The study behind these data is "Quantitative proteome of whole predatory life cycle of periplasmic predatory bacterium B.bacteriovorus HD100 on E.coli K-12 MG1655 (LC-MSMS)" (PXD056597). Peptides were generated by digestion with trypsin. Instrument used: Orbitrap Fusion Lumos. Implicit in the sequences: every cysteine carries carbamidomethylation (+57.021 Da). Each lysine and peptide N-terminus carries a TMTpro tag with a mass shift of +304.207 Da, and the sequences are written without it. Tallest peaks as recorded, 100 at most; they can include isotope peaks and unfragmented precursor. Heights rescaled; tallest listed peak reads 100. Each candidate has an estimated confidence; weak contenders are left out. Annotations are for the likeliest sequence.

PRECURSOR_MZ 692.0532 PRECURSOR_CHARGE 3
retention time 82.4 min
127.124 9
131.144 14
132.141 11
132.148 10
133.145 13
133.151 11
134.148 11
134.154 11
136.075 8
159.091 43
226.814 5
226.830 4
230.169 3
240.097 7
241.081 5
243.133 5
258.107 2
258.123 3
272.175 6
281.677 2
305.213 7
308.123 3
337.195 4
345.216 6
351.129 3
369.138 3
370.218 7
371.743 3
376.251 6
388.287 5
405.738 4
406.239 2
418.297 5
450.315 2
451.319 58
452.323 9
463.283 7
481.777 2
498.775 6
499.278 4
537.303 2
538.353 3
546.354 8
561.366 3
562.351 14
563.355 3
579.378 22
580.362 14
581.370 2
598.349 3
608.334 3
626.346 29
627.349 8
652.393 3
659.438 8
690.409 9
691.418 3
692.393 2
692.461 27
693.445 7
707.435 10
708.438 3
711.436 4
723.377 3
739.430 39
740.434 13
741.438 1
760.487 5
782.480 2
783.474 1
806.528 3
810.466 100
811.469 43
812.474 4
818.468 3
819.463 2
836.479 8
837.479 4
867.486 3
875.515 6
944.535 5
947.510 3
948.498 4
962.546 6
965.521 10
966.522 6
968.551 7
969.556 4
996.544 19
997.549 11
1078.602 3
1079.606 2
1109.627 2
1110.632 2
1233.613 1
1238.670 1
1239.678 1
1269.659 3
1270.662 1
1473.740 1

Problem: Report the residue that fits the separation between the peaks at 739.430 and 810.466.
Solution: The match is alanine (A): gap 71.036, residue mass 71.037.

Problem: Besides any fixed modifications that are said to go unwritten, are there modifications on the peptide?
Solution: No, none to report.

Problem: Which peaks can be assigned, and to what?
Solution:
- y1, 451.319
- y2, 579.378
- y3, 707.435
- y4, 836.479
- y5, 965.521
- y6, 1078.602
- b1, 376.251
- b2, 463.283
- b3, 626.346
- b4, 739.430
- b5, 810.466
- b6, 996.544
- b7, 1109.627
- b8, 1238.670
- y2-H2O, 561.366
- y2-NH3, 562.351
- y2-NH3²⁺, 281.677
- y3-NH3, 690.409
- y4-H2O, 818.468
- y5-H2O, 947.510
- y5-NH3, 948.498
- b3-H2O, 608.334
- a3, 598.349
- a4, 711.436
- a6, 968.551
- EQ-H2O internal, 240.097
- IE internal, 243.133
- EQ internal, 258.107
- AW internal, 258.123
- Imm-Y, 136.075
- Imm-W, 159.091
- intact tag, 305.213
- reporter, 127.124
- reporter, 131.144
- reporter, 132.141
- reporter, 132.148
- reporter, 133.145
- reporter, 133.151
- reporter, 134.148
- reporter, 134.154
- y1 iso1, 452.323
- y2-NH3 iso1, 563.355
- b3 iso1, 627.349
- y3-NH3 iso1, 691.418
- y3 iso1, 708.438
- b4 iso1, 740.434
- b4 iso2, 741.438
- b5 iso1, 811.469
- b5 iso2, 812.474
- y4 iso1, 837.479
- y5 iso1, 966.522
- a6 iso1, 969.556
- b6 iso1, 997.549
- y6 iso1, 1079.606
- b7 iso1, 1110.632
- b8 iso1, 1239.678

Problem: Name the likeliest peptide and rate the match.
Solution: ASYLAWIEEQQK - 99%

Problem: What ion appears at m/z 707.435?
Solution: You are looking at y3 at m/z 707.435, which corresponds to the last 3 residues (QQK), charge 1+.

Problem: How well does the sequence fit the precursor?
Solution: The computed m/z is 692.0537; the error is therefore -0.7 ppm.

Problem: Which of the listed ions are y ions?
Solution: y1, y2, y3, y4, y5 and y6.